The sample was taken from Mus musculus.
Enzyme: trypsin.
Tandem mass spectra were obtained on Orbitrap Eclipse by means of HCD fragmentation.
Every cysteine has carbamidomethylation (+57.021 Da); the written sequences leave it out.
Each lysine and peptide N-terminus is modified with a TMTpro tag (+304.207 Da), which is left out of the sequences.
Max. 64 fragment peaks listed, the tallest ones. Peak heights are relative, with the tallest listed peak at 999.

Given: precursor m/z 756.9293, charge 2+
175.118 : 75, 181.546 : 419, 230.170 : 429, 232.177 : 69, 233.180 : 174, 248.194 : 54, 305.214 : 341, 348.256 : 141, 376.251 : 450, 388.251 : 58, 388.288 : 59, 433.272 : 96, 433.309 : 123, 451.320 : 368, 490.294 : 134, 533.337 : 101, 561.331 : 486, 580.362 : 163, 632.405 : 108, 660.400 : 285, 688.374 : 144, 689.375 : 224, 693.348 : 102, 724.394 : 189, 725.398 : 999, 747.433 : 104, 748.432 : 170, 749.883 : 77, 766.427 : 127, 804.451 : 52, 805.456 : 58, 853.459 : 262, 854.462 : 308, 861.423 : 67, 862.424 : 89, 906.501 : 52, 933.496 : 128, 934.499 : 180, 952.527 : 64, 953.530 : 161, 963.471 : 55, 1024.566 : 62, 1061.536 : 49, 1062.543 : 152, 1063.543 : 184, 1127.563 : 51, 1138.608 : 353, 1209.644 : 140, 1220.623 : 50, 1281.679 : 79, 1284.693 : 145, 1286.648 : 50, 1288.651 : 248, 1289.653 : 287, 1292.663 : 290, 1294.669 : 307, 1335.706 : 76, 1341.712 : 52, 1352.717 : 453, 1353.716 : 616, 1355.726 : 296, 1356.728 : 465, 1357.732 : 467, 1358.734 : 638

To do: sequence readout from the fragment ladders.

The precursor has m/z 756.9293 and charge 2+, which gives a neutral mass of 1511.844 Da.

y ions in order from the C-terminus, measured from water plus a proton (19.018):
y1 451.320: +432.302 = K(+304.21)
y2 580.362: +129.042 = E
y? 766.427: +186.065 = possibly W, or A + D, or E + G
y? 853.459: +87.032 = S
y? 952.527: +99.068 = V
Last y -> MH+ (whole peptide): 560.32 = perhaps Q + Q, after taking off the terminal +304.21

b ions in order from the N-terminus, measured from a proton (1.007):
b1 376.251: +375.244 = A with the terminal +304.21
b2 433.272: +57.021 = G
b3 490.294: +57.022 = G
b4 561.331: +71.037 = A
b5 660.400: +99.069 = V
b6 747.433: +87.033 = S
b7 804.451: +57.018 = G
b8 933.496: +129.045 = E
b9 1062.543: +129.047 = E
What remains between the final b ion and the whole peptide (MH+, less water)? 432.30 = K(+304.21)

With a calculated mass of 1511.844 Da, AGGAVSGEEK is the matched peptide.

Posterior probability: 99%
Annotated peaks: 451.320 (y1), 580.362 (y2), 766.427 (y4), 853.459 (y5), 952.527 (y6), 376.251 (b1), 433.272 (b2), 490.294 (b3), 561.331 (b4), 660.400 (b5), 747.433 (b6), 804.451 (b7), 933.496 (b8), 1062.543 (b9), 433.309 (y1-H2O), 348.256 (a1), 533.337 (a4), 632.405 (a5), 305.214 (intact tag), 1063.543 (b9 M+1)